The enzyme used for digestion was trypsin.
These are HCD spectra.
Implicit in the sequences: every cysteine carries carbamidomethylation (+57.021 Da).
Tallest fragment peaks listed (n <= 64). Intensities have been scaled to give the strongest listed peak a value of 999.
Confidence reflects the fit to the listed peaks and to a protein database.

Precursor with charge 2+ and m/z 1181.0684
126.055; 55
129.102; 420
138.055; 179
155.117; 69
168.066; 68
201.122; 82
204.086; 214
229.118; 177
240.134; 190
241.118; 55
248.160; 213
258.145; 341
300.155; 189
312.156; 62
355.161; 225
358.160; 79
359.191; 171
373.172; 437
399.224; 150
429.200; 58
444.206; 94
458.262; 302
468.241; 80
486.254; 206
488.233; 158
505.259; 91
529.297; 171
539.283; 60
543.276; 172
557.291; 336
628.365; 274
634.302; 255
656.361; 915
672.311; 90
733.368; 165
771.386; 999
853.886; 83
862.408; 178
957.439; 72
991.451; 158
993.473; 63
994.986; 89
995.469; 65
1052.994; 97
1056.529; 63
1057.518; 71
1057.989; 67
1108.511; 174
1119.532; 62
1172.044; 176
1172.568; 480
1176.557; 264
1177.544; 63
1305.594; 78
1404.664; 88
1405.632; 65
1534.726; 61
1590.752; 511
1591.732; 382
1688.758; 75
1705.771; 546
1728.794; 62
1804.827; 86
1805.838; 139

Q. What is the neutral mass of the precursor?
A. Applying (m/z − 1.00728) × 2 yields 2360.122 Da.

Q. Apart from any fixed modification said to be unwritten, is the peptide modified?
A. Yes, the following: deamidation on N7.

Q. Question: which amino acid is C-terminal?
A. Lysine [K].

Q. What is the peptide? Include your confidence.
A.
1. KEDIAVN(deam)GEVEGKEEVEQETK (0.99)

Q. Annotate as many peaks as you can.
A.
- 129.102: y1-18
- 201.122: int(DI-28)
- 229.118: int(DI)
- 240.134: b2-18
- 241.118: b2-17
- 248.160: y2
- 258.145: b2
- 300.155: int(DIA)
- 355.161: b3-18
- 358.160: int(EDI)
- 359.191: y3-18
- 373.172: b3
- 399.224: int(DIAV)
- 444.206: int(EGKE)
- 458.262: a4
- 468.241: b4-18
- 486.254: b4
- 488.233: y4-17
- 505.259: y4
- 529.297: a5
- 539.283: b5-18
- 557.291: b5
- 628.365: a6
- 634.302: y5
- 656.361: b6
- 733.368: y6
- 771.386: b7
- 862.408: y7
- 957.439: b9
- 991.451: y8
- 994.986: y18^2
- 1056.529: b10
- 1108.511: y20-17^2
- 1119.532: y9
- 1172.044: p-18^2
- 1172.568: p-17^2
- 1176.557: y10
- 1305.594: y11
- 1404.664: y12
- 1590.752: y14
- 1688.758: y15-17
- 1705.771: y15
- 1804.827: y16
- 1805.838: y16 M+1

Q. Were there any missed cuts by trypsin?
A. 2 (after K1 and K13).

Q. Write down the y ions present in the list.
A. y2, y4, y5, y6, y7, y8, y9, y10, y11, y12, y14, y15, y16 and y18.